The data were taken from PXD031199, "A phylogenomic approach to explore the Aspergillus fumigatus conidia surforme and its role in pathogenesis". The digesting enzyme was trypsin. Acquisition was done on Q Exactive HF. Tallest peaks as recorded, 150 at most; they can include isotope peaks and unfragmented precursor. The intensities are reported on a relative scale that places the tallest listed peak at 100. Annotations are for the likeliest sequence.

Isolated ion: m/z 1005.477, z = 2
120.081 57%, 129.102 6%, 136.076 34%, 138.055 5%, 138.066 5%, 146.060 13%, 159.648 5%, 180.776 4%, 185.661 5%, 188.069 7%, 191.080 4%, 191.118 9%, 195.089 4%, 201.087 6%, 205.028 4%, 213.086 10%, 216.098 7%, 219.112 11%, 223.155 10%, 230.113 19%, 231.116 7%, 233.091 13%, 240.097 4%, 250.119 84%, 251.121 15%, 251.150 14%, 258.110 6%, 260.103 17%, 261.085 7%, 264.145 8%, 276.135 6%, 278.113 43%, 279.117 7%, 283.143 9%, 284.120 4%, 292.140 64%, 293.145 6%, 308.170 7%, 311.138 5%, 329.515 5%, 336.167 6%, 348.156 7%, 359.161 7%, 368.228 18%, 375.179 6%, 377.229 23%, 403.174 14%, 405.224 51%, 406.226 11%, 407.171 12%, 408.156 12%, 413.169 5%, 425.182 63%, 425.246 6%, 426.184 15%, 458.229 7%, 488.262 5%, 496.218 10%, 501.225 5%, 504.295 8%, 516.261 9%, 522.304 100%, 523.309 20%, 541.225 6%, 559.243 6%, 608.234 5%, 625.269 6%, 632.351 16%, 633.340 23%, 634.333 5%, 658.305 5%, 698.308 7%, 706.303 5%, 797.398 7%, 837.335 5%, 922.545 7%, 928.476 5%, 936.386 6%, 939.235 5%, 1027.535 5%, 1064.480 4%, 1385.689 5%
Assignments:
368.228 y3 +HIV
425.246 y4 +G
522.304 y5 +P
928.476 y8 +MFQ
1027.535 y9 +V
1385.689 y12 +TEQ
278.113 b2 +NY
425.182 b3 +F
496.218 b4 +A
633.340 y6-NH3
260.103 b2-H2O
261.085 b2-NH3
407.171 b3-H2O
408.156 b3-NH3
608.234 b5-NH3
837.335 b7-H2O
250.119 a2
191.118 int(FA-CO)
195.089 int(GH)
201.087 int(AE)
219.112 int(FA)
223.155 int(HI-CO)
230.113 int(EQ-CO)
231.116 int(VM)
240.097 int(EQ-H2O)
251.121 int(MF-CO)
251.150 int(HI)
258.110 int(EQ)
276.135 int(FQ)
279.117 int(MF)
283.143 int(YF-CO)
292.140 int(PGH)
308.170 int(GHI)
311.138 int(YF)
348.156 int(FAE)
405.224 int(PGHI)
120.081 imm(F)
136.076 imm(Y)
293.145 int(PGH) iso1
406.226 int(PGHI) iso1
426.184 b3 iso1
523.309 y5 iso1
Suggested sequence: NYFAETEQVMFQPGHIV
Certainty: almost certain, 99%
Lower-ranked matches: n/a
Chemical formula: C92H132N22O27S; Calculated monoisotopic mass: 2008.9353 Da; Neutral mass: 2008.939 Da; Specificity: one end was not made by the enzyme